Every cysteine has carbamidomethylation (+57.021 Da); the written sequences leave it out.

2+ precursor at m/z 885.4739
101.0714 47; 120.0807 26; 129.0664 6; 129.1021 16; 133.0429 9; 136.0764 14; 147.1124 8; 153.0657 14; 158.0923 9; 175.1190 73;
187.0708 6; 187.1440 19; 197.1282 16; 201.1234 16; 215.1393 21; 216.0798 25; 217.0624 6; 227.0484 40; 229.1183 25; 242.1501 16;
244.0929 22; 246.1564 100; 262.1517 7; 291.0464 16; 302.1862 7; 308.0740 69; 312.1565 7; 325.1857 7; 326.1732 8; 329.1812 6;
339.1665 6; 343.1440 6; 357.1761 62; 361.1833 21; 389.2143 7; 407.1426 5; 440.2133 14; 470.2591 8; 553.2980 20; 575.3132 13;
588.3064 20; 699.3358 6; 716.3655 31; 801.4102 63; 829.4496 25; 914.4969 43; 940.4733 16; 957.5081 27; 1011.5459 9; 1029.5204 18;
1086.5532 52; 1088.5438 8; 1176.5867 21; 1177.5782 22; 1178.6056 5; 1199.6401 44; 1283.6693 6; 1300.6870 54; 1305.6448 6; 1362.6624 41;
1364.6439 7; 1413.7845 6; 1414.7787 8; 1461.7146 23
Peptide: LDQLTLEQLQNIDAR (prob. 99%)
Mods: none
Explained intensity: 57%
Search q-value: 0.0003
Order not shown by the fragments: L1-D2, N11-I12
Annotation:
101.0714 Imm-Q
158.0923 y1-NH3
175.1190 y1
187.0708 internal DA
187.1440 internal LT-CO
197.1282 internal LT-H2O
201.1234 a2
215.1393 internal LT
229.1183 b2
242.1501 internal QL
244.0929 internal DQ
246.1564 y2
329.1812 a3
339.1665 b3-H2O
357.1761 b3
361.1833 y3
470.2591 b4
553.2980 b5-H2O
588.3064 y5
699.3358 y6-NH3
716.3655 y6
829.4496 y7
940.4733 y8-NH3
957.5081 y8
1086.5532 y9
1199.6401 y10
1283.6693 y11-NH3
1300.6870 y11
1413.7845 y12
1414.7787 y12 M+1

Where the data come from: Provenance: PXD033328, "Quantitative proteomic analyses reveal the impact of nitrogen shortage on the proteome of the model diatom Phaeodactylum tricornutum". Origin (species): Phaeodactylum tricornutum. Sample details: strain: Pt1 CCMP2561; material: cells; time: 7 days. Digestion protease: trypsin. Instrument: Q Exactive HF (fragmentation by HCD).